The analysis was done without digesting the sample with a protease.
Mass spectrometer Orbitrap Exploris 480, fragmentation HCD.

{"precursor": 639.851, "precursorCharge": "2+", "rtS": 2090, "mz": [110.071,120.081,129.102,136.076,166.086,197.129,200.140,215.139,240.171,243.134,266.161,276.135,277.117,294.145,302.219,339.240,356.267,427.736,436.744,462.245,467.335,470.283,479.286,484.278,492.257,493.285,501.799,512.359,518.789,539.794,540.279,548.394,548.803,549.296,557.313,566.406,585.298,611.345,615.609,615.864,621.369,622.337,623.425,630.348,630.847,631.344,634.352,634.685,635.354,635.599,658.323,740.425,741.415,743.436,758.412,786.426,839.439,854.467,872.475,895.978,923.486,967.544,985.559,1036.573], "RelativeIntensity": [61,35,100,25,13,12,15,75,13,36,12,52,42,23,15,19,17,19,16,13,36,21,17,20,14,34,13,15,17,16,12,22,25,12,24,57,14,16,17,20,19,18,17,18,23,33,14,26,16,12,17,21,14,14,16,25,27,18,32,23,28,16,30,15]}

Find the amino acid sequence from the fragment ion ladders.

The precursor has m/z 639.851 and charge 2+, which gives a neutral mass of 1277.687 Da.

Series: y; read from: C-terminus; start: water plus a proton (19.018):
y1 166.086: +147.068 = F
y2 294.145: +128.059 = Q
y? 786.426: +492.281 = a gap that this step does not resolve
y? 923.486: +137.060 = H
y? 1036.573: +113.087 = L/I
The last y ion falls 242.12 short of MH+, which corresponds to possibly E + L/I, or K + N (order not shown)

b ladder from the N-terminus, baseline proton = 1.007:
b2 243.134: +242.127 = possibly E + L/I, or K + N (order not shown)
b? 621.369: +378.235 = a gap that this step does not resolve
b? 872.475: +251.106 = possibly H + N (order not shown)
b? 985.559: +113.084 = L/I
Mass difference, last b ion to MH+ minus H2O: 275.13 = possibly F + Q, or K + M(+15.99) (order not shown)

Given the precursor mass, the b ion at 621.369 and the y ion at 786.426 break bonds that are 128.09 apart: K

Combined: [gap 242.127]LHK[gap 251.106]LQF. These steps give only the mass of each gap. Leu and Ile weigh the same, so both are written L.

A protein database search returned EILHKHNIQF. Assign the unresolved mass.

EI accounts for the 242.127 gap (calc. 242.127).
HN accounts for the 251.106 gap (calc. 251.102).
Total: 1277.688 Da calculated, 1277.687 Da from the precursor.

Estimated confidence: 99%
Assignments:
ion	m/z
imm. H	110.071
imm. F	120.081
y1	166.086
a2	215.139
b2	243.134
internal-HK	266.161
y2-H2O	276.135
y2-NH3	277.117
y2	294.145
b7-H2O++	427.736
b7++	436.744
y7++	462.245
b8-H2O++	484.278
internal-KHNI	493.285
y8++	518.789
b9-NH3++	548.803
b9++	557.313
b5	621.369
p-H2O++	630.847
p-NH3++	631.344
b6-H2O	740.425
y6	786.426
b7-H2O	854.467
b7	872.475
y7	923.486
b8-H2O	967.544
b8	985.559
y8	1036.573